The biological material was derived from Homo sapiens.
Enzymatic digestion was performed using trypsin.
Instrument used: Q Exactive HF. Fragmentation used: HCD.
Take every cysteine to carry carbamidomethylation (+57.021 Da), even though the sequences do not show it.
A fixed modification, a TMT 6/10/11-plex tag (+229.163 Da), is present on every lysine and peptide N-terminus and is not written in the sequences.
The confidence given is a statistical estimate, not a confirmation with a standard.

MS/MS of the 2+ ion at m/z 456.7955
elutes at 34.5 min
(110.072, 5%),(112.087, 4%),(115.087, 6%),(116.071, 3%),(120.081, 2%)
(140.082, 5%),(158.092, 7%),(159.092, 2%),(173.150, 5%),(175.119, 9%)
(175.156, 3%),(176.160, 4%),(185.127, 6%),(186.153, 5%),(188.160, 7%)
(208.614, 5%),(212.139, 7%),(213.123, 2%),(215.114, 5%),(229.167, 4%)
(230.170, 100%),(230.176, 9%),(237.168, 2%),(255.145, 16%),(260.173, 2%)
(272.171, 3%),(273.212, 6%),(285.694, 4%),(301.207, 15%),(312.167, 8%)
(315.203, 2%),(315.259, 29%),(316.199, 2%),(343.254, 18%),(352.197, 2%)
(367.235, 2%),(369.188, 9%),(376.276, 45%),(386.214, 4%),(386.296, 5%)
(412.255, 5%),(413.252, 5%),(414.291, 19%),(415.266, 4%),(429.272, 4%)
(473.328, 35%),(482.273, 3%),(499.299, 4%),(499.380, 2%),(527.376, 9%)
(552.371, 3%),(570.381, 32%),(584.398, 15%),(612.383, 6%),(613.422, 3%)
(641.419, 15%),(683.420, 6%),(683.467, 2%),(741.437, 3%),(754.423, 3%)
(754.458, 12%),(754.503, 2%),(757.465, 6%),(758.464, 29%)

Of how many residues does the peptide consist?
Its length is 7 residues.

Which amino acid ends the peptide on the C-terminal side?
Arginine, written R.

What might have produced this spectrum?
  ALLGGPR | confident

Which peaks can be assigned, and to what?
m/z 112.087: immonium R-NH3
m/z 158.092: y1-NH3
m/z 175.119: y1
m/z 230.170: whole tag
m/z 255.145: y2-NH3
m/z 272.171: y2
m/z 273.212: a1
m/z 301.207: b1
m/z 312.167: y3-NH3
m/z 369.188: y4-NH3
m/z 386.214: y4
m/z 386.296: a2
m/z 414.291: b2
m/z 482.273: y5-NH3
m/z 499.299: y5
m/z 499.380: a3
m/z 527.376: b3
m/z 584.398: b4
m/z 612.383: y6
m/z 613.422: a5
m/z 641.419: b5